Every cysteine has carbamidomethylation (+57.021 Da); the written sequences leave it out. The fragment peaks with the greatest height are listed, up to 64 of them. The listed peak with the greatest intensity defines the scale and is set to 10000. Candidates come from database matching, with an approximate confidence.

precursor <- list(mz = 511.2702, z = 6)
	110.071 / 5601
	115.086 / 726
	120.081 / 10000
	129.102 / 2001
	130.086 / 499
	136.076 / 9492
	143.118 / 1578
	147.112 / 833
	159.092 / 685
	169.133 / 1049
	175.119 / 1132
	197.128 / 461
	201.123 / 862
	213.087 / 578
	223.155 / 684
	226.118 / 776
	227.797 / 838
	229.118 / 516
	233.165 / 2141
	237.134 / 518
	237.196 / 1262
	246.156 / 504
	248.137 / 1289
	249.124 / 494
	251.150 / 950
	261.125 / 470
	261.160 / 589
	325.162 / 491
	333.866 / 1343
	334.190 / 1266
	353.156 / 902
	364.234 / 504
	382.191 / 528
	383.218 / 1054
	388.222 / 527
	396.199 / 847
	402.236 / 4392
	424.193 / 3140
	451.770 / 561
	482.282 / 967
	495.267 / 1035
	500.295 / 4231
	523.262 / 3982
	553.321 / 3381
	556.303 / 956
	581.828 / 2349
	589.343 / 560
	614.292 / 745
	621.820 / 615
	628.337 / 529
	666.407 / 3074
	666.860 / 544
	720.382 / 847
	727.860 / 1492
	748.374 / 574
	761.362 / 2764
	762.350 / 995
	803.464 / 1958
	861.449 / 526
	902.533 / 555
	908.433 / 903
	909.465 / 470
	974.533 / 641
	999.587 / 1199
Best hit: SGAHAVPQILHMPDFEGLYPVHLAVHAR (very high, 99%)
Modifications: none
Calculated monoisotopic mass: 3061.5709 Da
Error: +2.2 ppm
Intensity explained: 77%
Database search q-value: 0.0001
Protein match: Nuclear factor NF-kappa-B p100 subunit (Nfkb2, Q9WTK5)
Location: 584-611
Organism: Mus musculus
Measured neutral mass: 3061.578 Da
Residues the ladder does not order: S1-H4, P7-Q8, P13-D14, F15-L18
Interpreted peaks: 110.071 immonium H; 120.081 immonium F; 136.076 immonium Y; 169.133 int. VP-CO; 175.119 y1; 197.128 int. VP; 213.087 int. PD; 223.155 int. LH-CO; 226.118 int. PQ; 237.134 int. VH; 246.156 y2; 251.150 int. LH; 261.125 int. YP; 325.162 a4; 333.866 y9+++; 353.156 b4; 364.234 int. ILH; 382.191 int. LHM; 383.218 y3; 388.222 y10+++; 396.199 a5; 402.236 y7++; 424.193 b5; 451.770 y8++; 482.282 y4; 495.267 a6; 500.295 y9++; 523.262 b6; 553.321 y5; 556.303 b11++; 581.828 y10++; 589.343 int. PQILH; 621.820 b12++; 666.407 y6; 720.382 a8; 727.860 b14++; 748.374 b8; 803.464 y7; 861.449 b9; 902.533 y8; 974.533 b10; 999.587 y9

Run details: Sample: Mus musculus. The proteins underwent trypsin digestion. MS2 spectra: HCD, acquired on Orbitrap Exploris 480.